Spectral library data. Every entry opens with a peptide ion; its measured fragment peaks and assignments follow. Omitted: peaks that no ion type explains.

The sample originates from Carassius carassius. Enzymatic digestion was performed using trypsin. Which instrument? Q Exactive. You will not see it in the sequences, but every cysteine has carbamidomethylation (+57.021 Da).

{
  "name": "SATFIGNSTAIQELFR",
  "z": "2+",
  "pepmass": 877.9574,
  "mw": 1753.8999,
  "mzs": [159.077, 175.119, 221.129, 231.113, 233.165, 242.112, 249.124, 260.124, 261.161, 322.186, 389.184, 407.191, 435.272, 692.372, 805.452, 977.539, 1064.569, 1161.587, 1178.619, 1218.611, 1235.638, 1348.717],
  "intensities": [116, 207, 276, 145, 245, 1240, 182, 794, 121, 253, 1898, 591, 232, 769, 1271, 1609, 1440, 348, 778, 434, 9999, 1744],
  "annotation": ["b2", "y1", "int. TF-CO", "int. TF-H2O", "int. FI-CO", "b3-H2O", "int. TF", "b3", "int. FI", "y2", "b4-H2O", "b4", "y3", "y5", "y6", "y8", "y9", "y10-NH3", "y10", "y11-NH3", "y11", "y12"]
}
Estimated confidence: confident